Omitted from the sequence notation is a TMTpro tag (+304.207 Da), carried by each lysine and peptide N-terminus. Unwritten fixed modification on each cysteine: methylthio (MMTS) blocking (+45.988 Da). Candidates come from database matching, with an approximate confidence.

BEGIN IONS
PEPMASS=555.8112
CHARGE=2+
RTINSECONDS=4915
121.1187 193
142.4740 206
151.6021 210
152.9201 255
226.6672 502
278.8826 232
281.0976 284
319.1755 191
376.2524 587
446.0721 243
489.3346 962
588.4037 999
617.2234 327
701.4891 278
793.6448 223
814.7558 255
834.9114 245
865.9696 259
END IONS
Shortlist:
1. ALVLELC (confident)
Calculated monoisotopic mass: 1109.6149 Da
Precursor mass error: -6.4 ppm
Cleavages seen: 5 of 6
Protein's organism: Homo sapiens
Measured neutral mass: 1109.608 Da
Residues whose order the peaks leave open: L6-C7
Peak assignments:
281.0976  y2
376.2524  b1
489.3346  b2
588.4037  b3
701.4891  b4

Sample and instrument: Sampled organism(s): Homo sapiens. Experimental condition: strain: LNCaP; material: nuclear lysate. Enzymatic digestion was performed using trypsin. The mass spectrometer used was Orbitrap Exploris 480, with HCD as the fragmentation method.